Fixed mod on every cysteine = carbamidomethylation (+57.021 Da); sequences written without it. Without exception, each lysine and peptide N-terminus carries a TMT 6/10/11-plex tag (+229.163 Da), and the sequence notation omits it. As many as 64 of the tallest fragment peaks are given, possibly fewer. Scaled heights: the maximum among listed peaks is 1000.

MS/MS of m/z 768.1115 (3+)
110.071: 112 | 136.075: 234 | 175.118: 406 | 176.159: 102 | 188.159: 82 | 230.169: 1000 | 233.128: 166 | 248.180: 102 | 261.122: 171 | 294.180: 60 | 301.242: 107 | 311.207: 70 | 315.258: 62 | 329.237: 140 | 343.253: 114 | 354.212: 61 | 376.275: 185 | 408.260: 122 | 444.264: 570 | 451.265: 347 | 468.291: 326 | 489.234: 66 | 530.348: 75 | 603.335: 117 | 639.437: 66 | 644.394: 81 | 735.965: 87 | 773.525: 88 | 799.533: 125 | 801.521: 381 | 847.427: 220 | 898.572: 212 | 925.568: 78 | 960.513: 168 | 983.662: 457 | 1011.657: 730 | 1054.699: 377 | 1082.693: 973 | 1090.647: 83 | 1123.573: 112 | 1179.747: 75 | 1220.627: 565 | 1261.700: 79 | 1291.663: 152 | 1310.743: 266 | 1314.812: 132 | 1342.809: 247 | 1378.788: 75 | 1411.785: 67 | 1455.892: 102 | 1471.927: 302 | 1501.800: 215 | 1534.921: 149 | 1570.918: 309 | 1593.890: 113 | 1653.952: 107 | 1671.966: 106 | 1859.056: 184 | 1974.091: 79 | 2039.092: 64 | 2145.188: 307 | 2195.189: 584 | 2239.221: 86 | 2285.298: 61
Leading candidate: VDKPLAPYIDTYPPVR
Conf.: very high, 99%
Mods: only the fixed ones | Formula: C103[13C]8H174N22[15N]2O28 | Monoisotopic mass: 2301.3138 Da | Precursor error: -0.5 ppm | Explained intensity: 72% | Protein's organism: Nematostella vectensis | Observed mass: 2301.313 Da | Specificity: one end was not made by the enzyme
Matched peaks: immonium Y 136.075 | y1 175.118 | whole tag 230.169 | int. PY-CO 233.128 | int. PY 261.122 | int. PPV 294.180 | a1 301.242 | b1 329.237 | y3-NH3 354.212 | b2 444.264 | y4-NH3 451.265 | y4 468.291 | int. PYID 489.234 | int. KPLA 639.437 | a3 773.525 | b3 801.521 | y7 847.427 | b4 898.572 | y8 960.513 | a5 983.662 | b5 1011.657 | a6 1054.699 | b6 1082.693 | y9 1123.573 | b7 1179.747 | y10 1220.627 | y11 1291.663 | a8 1314.812 | b8 1342.809 | b9 1455.892 | y13 1501.800 | b10 1570.918 | b11-H2O 1653.952 | b11 1671.966 | y14 1859.056 | y15 1974.091

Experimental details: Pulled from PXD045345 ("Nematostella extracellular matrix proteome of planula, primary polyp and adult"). The material is from Nematostella vectensis. Conditions of this sample: material: decellularized mesoglea (extracellular matrix). The digesting enzyme was trypsin. The measurements were made on Q Exactive.